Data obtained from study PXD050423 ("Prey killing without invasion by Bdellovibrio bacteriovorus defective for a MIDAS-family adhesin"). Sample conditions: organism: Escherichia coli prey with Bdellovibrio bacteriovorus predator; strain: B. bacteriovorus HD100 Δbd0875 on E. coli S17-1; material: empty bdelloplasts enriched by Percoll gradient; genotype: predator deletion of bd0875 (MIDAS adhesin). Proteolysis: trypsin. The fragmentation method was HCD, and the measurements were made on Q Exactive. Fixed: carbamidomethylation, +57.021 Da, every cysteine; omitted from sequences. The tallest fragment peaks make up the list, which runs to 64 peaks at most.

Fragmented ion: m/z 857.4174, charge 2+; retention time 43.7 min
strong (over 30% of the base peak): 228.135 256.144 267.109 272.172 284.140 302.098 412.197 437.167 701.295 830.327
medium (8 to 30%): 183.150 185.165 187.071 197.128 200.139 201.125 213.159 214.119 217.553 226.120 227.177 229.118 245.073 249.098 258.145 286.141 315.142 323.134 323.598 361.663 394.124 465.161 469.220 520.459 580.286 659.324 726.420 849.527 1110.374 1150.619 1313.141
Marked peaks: 187.071 b2; 228.135 internal-GIG; 302.098 b3; 394.124 internal-DDY; 412.197 internal-PWQ; 437.167 a4; 465.161 b4; 469.220 internal-PWQG; 701.295 b6; 830.327 b7; 1150.619 y10
Best candidate: ADDYVHEKPWQGIGV (likely)